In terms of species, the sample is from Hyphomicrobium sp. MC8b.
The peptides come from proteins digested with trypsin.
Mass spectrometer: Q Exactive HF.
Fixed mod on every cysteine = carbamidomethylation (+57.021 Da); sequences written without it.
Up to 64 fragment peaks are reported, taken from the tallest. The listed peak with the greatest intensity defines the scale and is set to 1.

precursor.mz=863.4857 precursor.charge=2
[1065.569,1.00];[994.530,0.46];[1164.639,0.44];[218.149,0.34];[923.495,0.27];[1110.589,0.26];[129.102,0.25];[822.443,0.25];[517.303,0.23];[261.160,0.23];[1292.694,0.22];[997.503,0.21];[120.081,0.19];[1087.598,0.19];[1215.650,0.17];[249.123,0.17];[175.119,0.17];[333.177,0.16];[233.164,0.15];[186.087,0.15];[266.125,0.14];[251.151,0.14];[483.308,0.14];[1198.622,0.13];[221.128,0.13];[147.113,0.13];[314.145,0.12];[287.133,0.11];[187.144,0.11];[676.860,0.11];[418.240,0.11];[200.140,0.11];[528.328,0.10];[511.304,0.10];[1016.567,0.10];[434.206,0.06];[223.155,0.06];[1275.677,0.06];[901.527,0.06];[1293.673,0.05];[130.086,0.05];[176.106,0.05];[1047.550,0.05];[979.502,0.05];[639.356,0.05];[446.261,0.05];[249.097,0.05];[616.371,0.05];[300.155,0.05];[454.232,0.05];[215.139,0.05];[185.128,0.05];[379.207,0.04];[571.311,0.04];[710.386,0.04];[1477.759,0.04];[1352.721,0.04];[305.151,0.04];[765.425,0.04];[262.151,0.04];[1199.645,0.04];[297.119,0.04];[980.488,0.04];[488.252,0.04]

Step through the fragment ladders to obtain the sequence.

The precursor appears at m/z 863.4857 with charge 2+; its neutral mass is 1724.957 Da.

The y ions, taken from the C-terminus, build up from water plus a proton (19.018):
y1 147.113: +128.095 = K
y2 218.149: +71.036 = A
y3 333.177: +115.028 = D
y4 446.261: +113.084 = L/I
y5 517.303: +71.042 = A
y6 616.371: +99.068 = V
y 901.527: +285.156 = a gap that fits E + R, or V + W (order open)
y 1016.567: +115.040 = D
y 1087.598: +71.031 = A
y 1215.650: +128.052 = Q
y 1352.721: +137.071 = H
MH+ exceeds the last y ion by 373.24, corresponding to an open gap

b series | from N-terminus | start H+ (1.007):
b2 261.160: +260.153 = a gap that fits F + L/I (order open)
b4 511.304: +250.144 = a gap that fits H + L/I (order open)
b5 639.356: +128.052 = Q
b6 710.386: +71.030 = A
b 997.503: +287.117 = a gap that fits T + W (order open)
b 1110.589: +113.086 = L/I

Between the cleavages of b 261.160 and y 1352.721, by the precursor mass: 113.09 = L/I
Between the cleavages of b 997.503 and y 901.527, by the precursor mass: 172.06 = a gap that fits D + G (order open)

That gives <gap 260.153>LHQAD<gap 172.06>LVALDAK; these steps do not settle the rest. L is written for L/I.

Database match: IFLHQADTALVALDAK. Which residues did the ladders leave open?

260.153 Da is IF, whose residues add up to 260.152.
172.06 Da is TA, whose residues add up to 172.085.
Total: 1724.946 Da calculated, 1724.957 Da from the precursor.

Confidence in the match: high, 90%
Labelled peaks: imm F 120.08 | y1-H2O 129.10 | y1-NH3 130.09 | y1 147.11 | y2-H2O 200.14 | y2 218.15 | a2 233.16 | b2 261.16 | internal ALD 300.16 | y3 333.18 | internal LHQ 379.21 | y4 446.26 | a4 483.31 | b4 511.30 | y5 517.30 | y6 616.37 | b5 639.36 | y13++ 676.86 | b6 710.39 | y9 901.53 | b9-H2O 979.50 | b9-NH3 980.49 | b9 997.50 | y10 1016.57 | y11 1087.60 | b10 1110.59 | y12-NH3 1198.62 | y12 1215.65 | y13 1352.72